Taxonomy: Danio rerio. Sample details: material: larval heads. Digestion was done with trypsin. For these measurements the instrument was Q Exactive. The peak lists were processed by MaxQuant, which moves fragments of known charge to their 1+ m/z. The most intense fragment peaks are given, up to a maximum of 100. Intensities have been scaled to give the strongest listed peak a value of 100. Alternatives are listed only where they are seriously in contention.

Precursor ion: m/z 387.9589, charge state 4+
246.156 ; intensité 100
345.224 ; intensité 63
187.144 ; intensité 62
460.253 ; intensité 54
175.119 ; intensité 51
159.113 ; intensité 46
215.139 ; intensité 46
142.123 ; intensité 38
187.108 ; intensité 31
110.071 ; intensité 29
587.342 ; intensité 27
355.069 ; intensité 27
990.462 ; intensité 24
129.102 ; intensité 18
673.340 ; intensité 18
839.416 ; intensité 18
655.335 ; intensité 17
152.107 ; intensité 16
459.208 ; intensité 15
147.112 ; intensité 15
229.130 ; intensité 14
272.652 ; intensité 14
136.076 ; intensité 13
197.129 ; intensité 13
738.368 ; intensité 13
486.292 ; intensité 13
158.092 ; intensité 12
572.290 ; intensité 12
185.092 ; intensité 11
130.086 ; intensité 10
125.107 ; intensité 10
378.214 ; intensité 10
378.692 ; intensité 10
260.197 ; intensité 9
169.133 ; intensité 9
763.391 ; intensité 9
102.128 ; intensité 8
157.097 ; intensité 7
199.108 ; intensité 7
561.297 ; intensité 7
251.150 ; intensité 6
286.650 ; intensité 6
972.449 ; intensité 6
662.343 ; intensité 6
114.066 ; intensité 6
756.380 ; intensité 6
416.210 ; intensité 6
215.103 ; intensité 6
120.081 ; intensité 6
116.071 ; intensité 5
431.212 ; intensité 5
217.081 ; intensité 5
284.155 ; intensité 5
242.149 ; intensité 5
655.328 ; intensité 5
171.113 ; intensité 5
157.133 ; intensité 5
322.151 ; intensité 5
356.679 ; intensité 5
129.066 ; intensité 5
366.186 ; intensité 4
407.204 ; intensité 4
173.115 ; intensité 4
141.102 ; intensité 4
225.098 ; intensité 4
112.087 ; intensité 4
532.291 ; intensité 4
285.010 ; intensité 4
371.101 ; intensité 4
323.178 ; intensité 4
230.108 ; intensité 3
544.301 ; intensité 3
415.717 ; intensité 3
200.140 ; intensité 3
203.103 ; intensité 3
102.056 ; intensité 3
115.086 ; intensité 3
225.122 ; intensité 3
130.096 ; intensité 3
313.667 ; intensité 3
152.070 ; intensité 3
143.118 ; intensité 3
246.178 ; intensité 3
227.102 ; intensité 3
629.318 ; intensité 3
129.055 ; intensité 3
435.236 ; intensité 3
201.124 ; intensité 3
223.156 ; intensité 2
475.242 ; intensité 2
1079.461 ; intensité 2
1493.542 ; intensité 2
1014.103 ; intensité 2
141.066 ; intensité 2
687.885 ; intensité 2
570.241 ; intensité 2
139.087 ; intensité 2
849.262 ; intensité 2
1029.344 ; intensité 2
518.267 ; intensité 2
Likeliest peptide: LTPSHHLTTTDVAR 0.99
Molecular formula: C66H109N21O22 | Error: +0.6 ppm | Bonds covered: 9 of 13 | From protein: Dolichyl-diphosphooligosaccharide--protein glycosyltransferase subunit 2 isoform X1 (rpn2, A0AC58GPH3) | Termini: one end was not made by the enzyme
Fragment assignments:
  110.071 immonium H
  112.087 immonium R-NH3
  143.118 internal VA-CO
  157.097 internal PS-CO
  158.092 y1-NH3
  171.113 internal VA
  173.115 y3(2+)
  175.119 y1
  185.092 internal PS
  187.108 internal DV-CO
  187.144 a2
  197.129 b2-H2O
  199.108 internal TP
  203.103 internal TT
  215.103 internal DV
  215.139 b2
  217.081 internal TD
  223.156 internal HL-CO
  225.098 internal SH
  229.130 y2-NH3
  246.156 y2
  251.150 internal HL
  322.151 internal PSH
  345.224 y3
  435.236 b8-H2O(2+)
  459.208 internal PSHH
  460.253 y4
  475.242 internal SHHL
  518.267 b5-H2O
  561.297 y5
  572.290 internal PSHHL
  655.328 b6-H2O
  662.343 y6
  673.340 b6
  763.391 y7